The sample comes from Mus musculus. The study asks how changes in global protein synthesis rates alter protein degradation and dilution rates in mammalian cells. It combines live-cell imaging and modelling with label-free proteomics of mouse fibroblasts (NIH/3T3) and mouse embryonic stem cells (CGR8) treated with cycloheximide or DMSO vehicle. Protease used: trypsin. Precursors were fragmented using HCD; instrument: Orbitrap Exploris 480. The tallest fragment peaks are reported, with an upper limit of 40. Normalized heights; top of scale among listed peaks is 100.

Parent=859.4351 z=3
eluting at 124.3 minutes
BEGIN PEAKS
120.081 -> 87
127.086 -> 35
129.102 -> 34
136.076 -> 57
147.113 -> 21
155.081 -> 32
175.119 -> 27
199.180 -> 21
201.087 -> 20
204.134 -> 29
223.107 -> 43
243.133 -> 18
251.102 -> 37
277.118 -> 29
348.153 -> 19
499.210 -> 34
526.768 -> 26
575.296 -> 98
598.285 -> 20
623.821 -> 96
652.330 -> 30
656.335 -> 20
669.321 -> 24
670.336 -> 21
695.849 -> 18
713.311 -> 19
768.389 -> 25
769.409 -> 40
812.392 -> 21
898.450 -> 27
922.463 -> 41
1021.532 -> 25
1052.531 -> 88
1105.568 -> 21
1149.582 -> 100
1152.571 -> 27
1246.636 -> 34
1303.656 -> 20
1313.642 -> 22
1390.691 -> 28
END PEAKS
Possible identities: {"EALENIEVPVGC[Carbamidomethyl]LMVYNNEVVGK": "90%"}
PTMs: carbamidomethylation on C12
Intensity explained: 23%
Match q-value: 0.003
Protein match: tRNA-specific adenosine deaminase 2 (Adat2, Q6P6J0)
Position in protein: 35-57
Explained peaks: 129.10 (y1-H2O), 136.08 (imm(Y)), 147.11 (y1), 201.09 (b2), 204.13 (y2), 652.33 (b6-H2O), 670.34 (b6), 898.45 (b8), 922.46 (y8), 1021.53 (y9), 1152.57 (y10)